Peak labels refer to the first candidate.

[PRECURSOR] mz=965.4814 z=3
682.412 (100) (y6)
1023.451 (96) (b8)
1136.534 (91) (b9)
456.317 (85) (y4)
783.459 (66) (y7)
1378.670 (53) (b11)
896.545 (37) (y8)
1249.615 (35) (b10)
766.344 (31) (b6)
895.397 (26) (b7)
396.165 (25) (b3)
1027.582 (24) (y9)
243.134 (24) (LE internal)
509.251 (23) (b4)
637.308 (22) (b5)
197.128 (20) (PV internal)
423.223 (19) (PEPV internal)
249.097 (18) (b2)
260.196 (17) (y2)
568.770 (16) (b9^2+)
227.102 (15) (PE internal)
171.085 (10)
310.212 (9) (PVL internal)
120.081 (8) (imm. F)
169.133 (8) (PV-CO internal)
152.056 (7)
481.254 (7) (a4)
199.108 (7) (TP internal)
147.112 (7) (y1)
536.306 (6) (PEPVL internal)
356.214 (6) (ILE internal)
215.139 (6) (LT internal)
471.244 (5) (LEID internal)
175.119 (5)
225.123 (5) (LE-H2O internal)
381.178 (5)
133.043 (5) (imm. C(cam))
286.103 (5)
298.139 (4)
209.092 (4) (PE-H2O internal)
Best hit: (pyro)-QHFIQEEQILEIDC(cam)TMLTPEPVLK
Probability: 99%
Close rivals: nothing close
Precursor error: -0.6 ppm
Share of listed intensity explained: 96%
Bonds covered: 17 of 23
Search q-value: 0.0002
Taxon: Homo sapiens

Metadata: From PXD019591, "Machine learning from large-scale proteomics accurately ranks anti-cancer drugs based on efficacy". Taxon: Homo sapiens. Digested with trypsin. Source instrument: Q Exactive Plus.